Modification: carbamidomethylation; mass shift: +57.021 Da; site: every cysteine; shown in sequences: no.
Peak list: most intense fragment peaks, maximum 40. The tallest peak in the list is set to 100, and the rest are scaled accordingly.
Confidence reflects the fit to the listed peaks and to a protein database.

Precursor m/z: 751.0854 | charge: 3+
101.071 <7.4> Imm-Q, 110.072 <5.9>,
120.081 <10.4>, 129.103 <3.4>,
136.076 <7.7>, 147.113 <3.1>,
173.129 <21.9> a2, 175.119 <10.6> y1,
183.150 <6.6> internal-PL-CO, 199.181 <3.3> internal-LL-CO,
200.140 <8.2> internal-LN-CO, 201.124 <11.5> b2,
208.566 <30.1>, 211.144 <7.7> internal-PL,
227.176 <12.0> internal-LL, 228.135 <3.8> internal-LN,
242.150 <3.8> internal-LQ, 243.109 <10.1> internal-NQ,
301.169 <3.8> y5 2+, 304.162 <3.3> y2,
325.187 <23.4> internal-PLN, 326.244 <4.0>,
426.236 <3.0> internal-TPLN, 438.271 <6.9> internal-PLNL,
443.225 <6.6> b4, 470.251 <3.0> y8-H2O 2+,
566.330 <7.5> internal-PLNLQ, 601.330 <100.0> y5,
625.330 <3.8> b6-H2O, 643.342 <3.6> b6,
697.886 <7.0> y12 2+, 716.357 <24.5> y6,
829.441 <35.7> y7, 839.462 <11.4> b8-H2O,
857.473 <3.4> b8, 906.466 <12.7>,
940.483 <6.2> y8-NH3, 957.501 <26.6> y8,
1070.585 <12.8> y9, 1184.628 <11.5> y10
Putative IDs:
1) TVNQSLLTPLNLQIDPSIQ[+0.9840]R - 99%
Elemental formula: C98H167N27O33
Monoisotopic mass: 2250.2220 Da
Precursor mass error: +5.5 ppm
Backbone bonds with an ion: 12 of 19
Organism: Homo sapiens
Neutral mass: 2250.234 Da
Order taken from the database: T1-V2, N3-Q4, S5-L6, L7-T8, P9-L10, P16-I18

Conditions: Species: Homo sapiens. Sample details: material: stimulated saliva; extract: LysC and trypsin digest; method: nano-LC C18 reversed phase, Q Exactive HF, top12 DDA HCD. The method of fragmentation was HCD.